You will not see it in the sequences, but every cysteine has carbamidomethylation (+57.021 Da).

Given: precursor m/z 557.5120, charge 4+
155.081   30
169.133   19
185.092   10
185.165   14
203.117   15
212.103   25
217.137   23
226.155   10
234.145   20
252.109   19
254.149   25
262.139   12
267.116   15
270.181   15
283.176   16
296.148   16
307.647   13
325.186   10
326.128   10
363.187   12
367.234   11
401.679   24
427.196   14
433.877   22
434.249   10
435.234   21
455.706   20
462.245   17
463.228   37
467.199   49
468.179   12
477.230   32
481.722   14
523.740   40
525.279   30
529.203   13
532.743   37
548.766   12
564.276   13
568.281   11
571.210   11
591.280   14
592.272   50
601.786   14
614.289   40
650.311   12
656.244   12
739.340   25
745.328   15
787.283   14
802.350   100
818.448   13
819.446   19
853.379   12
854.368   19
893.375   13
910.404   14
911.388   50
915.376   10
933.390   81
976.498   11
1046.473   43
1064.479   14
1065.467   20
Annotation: 262.139 y2+ +DK | 363.187 y3+ +T | 477.230 y4+ +N | 614.289 y5+ +H | 307.647 y5++ | 745.328 y6+ +M | 802.350 y7+ +G | 401.679 y7++ | 933.390 y8+ +M | 467.199 y8++ | 1046.473 y9+ +I | 523.740 y9++ | 601.786 y11++ +GV | 650.311 y12++ +P | 433.877 y12+++ | 591.280 b11++ | 915.376 y8-H2O+ | 212.103 b2-H2O+ | 325.186 b3-H2O+ | 462.245 b4-H2O+ | 463.228 b4-NH3+ | 592.272 b5-NH3+ | 296.148 b5-H2O++ | 739.340 b6-NH3+ | 853.379 b7-H2O+ | 854.368 b7-NH3+ | 427.196 b7-H2O++ | 910.404 b8-H2O+ | 911.388 b8-NH3+ | 455.706 b8-H2O++ | 1064.479 b10-H2O+ | 1065.467 b10-NH3+ | 532.743 b10-H2O++ | 155.081 int. GP | 252.109 int. HN | 254.149 int. PGV | 270.181 int. GVI | 326.128 int. GMH | 367.234 int. PGVI | 529.203 int. HEFD
Ranked matches:
#1 QTIHEFDGPGVIMGMHNTDK | near certain
Modifications: none
Mass error: -0.4 ppm
Matched intensity: 74%
Backbone bonds with an ion: 10 of 19
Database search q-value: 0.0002
Species: Acetivibrio thermocellus
Measured neutral mass: 2226.019 Da

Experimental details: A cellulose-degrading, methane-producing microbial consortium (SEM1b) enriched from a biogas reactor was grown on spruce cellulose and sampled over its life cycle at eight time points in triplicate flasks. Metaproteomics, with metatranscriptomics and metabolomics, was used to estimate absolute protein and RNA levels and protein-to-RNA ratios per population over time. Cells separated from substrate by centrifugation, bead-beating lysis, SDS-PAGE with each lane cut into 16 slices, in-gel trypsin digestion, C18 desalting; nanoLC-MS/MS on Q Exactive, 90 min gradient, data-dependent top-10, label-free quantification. Recorded for this sample: organism: SEM1b microbial consortium (Ruminiclostridium thermocellum, Coprothermobacter proteolyticus, Methanothermobacter thermautotrophicus and others); material: cells from culture; medium: spruce cellulose medium; time: 13 h. Proteolytic enzyme: trypsin. Instrument and fragmentation method: Q Exactive, HCD.